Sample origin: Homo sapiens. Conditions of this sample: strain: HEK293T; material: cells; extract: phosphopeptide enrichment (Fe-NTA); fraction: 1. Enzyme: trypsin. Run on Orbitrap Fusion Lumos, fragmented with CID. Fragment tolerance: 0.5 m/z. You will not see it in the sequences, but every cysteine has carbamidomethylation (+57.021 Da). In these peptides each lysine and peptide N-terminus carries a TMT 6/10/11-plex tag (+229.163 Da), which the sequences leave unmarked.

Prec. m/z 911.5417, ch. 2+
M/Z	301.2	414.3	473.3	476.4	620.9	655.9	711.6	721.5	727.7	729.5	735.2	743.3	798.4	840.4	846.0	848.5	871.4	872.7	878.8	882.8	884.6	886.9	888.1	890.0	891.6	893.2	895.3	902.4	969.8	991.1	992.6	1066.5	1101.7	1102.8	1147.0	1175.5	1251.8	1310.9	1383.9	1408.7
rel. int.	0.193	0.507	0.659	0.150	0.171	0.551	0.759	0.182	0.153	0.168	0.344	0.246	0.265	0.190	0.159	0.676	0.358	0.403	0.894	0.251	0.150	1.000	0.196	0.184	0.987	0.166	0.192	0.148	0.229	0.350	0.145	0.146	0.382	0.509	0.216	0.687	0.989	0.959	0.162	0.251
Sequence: ALPPLPRPPT(+79.97)PK
Confidence: 0.90
Mods: phosphorylation on T10
Molecular formula: C77[13C]8H143N18[15N]2O21P
Monoisotopic mass: 1821.0683 Da
Intensity explained: 36%
Cleavages seen: 5 of 11
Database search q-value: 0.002
From protein: NAD-dependent protein deacylase sirtuin-6 (SIRT6, Q8N6T7)
Taxon: Homo sapiens
Measured neutral mass: 1821.069 Da
Order taken from the database: P3-L5, P6-R7, P8-T10, P11-K12
Labelled peaks:
mz,ion
473.3,y2
848.5,y5
1101.7,y7
1408.7,y10
301.2,b1
414.3,b2
721.5,b5
1310.9,y10-H3PO4
655.9,y10-H3PO4++
1251.8,b10-H3PO4
902.4,precursor-H2O++